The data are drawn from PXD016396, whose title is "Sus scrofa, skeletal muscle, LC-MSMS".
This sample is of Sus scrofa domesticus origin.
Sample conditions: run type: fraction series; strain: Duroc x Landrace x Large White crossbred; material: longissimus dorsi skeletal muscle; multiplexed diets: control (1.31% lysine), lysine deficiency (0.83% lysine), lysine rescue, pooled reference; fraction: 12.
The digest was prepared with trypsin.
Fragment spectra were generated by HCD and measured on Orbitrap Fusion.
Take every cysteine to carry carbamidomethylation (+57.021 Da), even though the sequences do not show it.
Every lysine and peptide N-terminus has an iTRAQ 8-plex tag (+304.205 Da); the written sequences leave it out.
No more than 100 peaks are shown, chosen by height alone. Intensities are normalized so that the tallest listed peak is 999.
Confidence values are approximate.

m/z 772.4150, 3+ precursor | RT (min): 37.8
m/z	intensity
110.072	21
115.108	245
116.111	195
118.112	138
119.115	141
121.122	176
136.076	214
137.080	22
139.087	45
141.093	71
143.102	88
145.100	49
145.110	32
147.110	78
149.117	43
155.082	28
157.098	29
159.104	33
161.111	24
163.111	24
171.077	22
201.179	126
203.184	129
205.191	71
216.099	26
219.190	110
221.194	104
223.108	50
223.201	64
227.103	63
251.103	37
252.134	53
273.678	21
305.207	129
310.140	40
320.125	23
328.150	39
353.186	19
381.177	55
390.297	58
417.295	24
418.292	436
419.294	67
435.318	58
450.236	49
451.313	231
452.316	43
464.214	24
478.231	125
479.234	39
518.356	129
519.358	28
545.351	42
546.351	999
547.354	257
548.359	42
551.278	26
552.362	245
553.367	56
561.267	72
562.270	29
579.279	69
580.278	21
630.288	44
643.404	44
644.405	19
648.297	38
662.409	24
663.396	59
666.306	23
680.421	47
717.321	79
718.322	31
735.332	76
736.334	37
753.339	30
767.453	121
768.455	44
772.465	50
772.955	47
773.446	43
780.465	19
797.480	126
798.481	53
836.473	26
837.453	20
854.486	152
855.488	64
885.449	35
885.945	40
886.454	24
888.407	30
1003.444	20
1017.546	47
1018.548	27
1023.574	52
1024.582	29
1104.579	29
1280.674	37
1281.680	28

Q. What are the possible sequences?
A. LQPPGPETSSYSSQTK
Chance of being right: 99%
Also possible: none in contention

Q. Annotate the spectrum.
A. 115.11 (reporter ion), 116.11 (reporter ion), 118.11 (reporter ion), 119.12 (reporter ion), 121.12 (reporter ion), 136.08 (imm(Y)), 137.08 (imm(Y) isotope), 155.08 (internal PG), 216.10 (internal SQ), 223.11 (internal SY-CO), 227.10 (internal PE), 251.10 (internal SY), 252.13 (internal PPG), 310.14 (internal PET-H2O), 328.15 (internal PET), 381.18 (internal PGPE), 390.30 (a1), 418.29 (b1), 419.29 (b1 isotope), 451.31 (y1), 452.32 (y1 isotope), 478.23 (internal PPGPE), 479.23 (internal PPGPE isotope), 518.36 (a2), 519.36 (a2 isotope), 546.35 (b2), 547.35 (b2 isotope), 548.36 (b2 2nd isotope), 552.36 (y2), 553.37 (y2 isotope), 579.28 (internal PPGPET), 580.28 (internal PPGPET isotope), 643.40 (b3), 644.41 (b3 isotope), 662.41 (y3-H2O), 663.40 (y3-NH3), 680.42 (y3), 767.45 (y4), 768.46 (y4 isotope), 797.48 (b5), 798.48 (b5 isotope), 836.47 (y5-H2O), 837.45 (y5-NH3), 854.49 (y5), 855.49 (y5 isotope), 885.45 (y14++), 885.95 (y14++ isotope), 886.45 (y14++ 2nd isotope), 1017.55 (y6), 1018.55 (y6 isotope), 1023.57 (b7), 1024.58 (b7 isotope), 1104.58 (y7), 1280.67 (b10-H2O), 1281.68 (b10-H2O isotope)

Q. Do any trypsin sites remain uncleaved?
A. Missed cleavages: none.

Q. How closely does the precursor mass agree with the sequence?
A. Expected m/z 772.4161; deviation -1.5 ppm.

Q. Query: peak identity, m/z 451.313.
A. m/z 451.313 is due to y1, that is, the last residue (K), charge 1+.